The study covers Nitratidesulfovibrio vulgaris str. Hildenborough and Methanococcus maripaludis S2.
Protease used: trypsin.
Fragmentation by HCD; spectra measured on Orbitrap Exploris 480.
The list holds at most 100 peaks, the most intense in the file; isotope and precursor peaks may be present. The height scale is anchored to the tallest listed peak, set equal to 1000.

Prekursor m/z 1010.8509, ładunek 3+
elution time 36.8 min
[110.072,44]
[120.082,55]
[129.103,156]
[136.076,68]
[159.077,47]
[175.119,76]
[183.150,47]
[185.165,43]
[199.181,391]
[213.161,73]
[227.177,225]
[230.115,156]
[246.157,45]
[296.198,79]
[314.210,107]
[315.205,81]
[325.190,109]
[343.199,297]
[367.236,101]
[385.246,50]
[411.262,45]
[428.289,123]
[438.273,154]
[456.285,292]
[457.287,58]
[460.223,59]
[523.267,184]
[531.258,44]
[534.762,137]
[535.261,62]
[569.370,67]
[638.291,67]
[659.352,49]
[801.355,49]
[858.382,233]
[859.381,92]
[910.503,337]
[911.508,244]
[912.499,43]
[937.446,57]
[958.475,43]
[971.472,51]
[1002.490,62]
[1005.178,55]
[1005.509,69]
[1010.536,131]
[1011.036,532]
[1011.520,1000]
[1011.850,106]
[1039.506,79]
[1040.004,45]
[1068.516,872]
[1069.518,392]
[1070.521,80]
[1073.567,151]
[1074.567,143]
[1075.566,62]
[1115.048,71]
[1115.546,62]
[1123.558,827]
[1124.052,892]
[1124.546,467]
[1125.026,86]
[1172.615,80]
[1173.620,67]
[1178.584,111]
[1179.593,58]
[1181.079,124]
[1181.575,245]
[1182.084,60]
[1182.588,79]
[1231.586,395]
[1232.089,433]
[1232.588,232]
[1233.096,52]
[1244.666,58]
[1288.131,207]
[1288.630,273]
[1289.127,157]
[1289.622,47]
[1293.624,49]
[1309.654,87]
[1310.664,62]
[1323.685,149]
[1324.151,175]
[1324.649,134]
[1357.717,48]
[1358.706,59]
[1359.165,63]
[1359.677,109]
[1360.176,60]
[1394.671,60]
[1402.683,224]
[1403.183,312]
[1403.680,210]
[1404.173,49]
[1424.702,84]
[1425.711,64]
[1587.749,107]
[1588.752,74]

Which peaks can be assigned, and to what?
- 175.119: y1
- 523.267: y4
- 638.291: y5
- 801.355: y6
- 858.382: y7
- 971.472: y8
- 1068.516: y9
- 534.762: y9++
- 1181.575: y10
- 1309.654: y11
- 1424.702: y12
- 1587.749: y13
- 1039.506: y17++
- 1123.558: y19++
- 1181.079: y20++
- 1231.586: y21++
- 1288.131: y22++
- 1359.165: y24++
- 1402.683: y25++
- 227.177: b2
- 314.210: b3
- 385.246: b4
- 456.285: b5
- 569.370: b6
- 1244.666: b12
- 1115.048: y19-NH3++
- 296.198: b3-H2O
- 367.236: b4-H2O
- 438.273: b5-H2O
- 199.181: a2
- 428.289: a5
- 1005.178: prec-NH3+++
- 159.077: internal SA
- 230.115: internal SAA
- 343.199: internal LSAA
- 460.223: internal PAYQ
- 531.258: internal PAYQA
- 659.352: internal PAYQAK
- 120.082: F immonium
- 136.076: Y immonium
- 457.287: b5 isotope
- 535.261: y9++ isotope
- 859.381: y7 isotope
- 1005.509: prec-NH3+++ isotope
- 1040.004: y17++ isotope
- 1069.518: y9 isotope
- 1070.521: y9 2nd isotope
- 1115.546: y19-NH3++ isotope
- 1124.052: y19++ isotope
- 1124.546: y19++ 2nd isotope
- 1182.588: y10 isotope
- 1232.089: y21++ isotope
- 1232.588: y21++ 2nd isotope
- 1233.096: y21++ 3rd isotope
- 1288.630: y22++ isotope
- 1289.127: y22++ 2nd isotope
- 1289.622: y22++ 3rd isotope
- 1310.664: y11 isotope
- 1359.677: y24++ isotope
- 1360.176: y24++ 2nd isotope
- 1403.183: y25++ isotope
- 1403.680: y25++ 2nd isotope
- 1404.173: y25++ 3rd isotope
- 1425.711: y12 isotope
- 1588.752: y13 isotope

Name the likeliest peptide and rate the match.
LLSAAITDPAYQAKYDQLPIGYDFSNR
Certainty: 0.99

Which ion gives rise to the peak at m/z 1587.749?
At m/z 1587.749: y13, corresponding to the last 13 residues (YDQLPIGYDFSNR), charge 1+.

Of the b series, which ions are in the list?
b2, b3, b4, b5, b6 and b12.